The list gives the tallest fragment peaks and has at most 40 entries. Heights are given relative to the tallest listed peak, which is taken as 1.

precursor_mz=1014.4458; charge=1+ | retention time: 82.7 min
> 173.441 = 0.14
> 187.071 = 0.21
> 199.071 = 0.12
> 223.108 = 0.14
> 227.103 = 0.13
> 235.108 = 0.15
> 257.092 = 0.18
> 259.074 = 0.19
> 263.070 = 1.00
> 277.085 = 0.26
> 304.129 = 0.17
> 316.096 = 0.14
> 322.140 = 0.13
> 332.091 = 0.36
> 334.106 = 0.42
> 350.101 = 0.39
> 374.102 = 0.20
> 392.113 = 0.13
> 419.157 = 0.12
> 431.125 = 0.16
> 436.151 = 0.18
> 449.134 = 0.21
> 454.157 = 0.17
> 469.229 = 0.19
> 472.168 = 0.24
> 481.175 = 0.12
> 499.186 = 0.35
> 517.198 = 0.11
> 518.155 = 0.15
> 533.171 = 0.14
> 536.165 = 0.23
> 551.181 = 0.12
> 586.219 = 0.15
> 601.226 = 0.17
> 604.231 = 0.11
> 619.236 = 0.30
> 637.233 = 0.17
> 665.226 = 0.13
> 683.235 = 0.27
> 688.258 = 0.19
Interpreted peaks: b2 187.071 | b3 334.106 | b4 449.134 | b5 536.165 | b6 683.235 | b4-18 431.125 | b5-64 472.168 | b5-18 518.155 | b6-64 619.236 | b6-18 665.226 | internal SFS-18 304.129 | internal SFS 322.140 | internal M[Oxidation]DS-18 332.091 | internal M[Oxidation]DS 350.101 | internal EM[Oxidation]D-18 374.102 | internal EM[Oxidation]D 392.113
Proposed peptide: GEM[Oxidation]DSFSLI 99%
Theoretical neutral mass: 1013.4376 Da | Precursor mass error: +0.9 ppm | Intensity explained: 44% | Bonds covered: 5 of 8 | Protein's organism: Homo sapiens

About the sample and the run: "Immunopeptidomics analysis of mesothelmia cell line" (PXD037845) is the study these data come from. The material is from Homo sapiens. No protease was used to prepare these peptides. Instrument of acquisition: Orbitrap Fusion.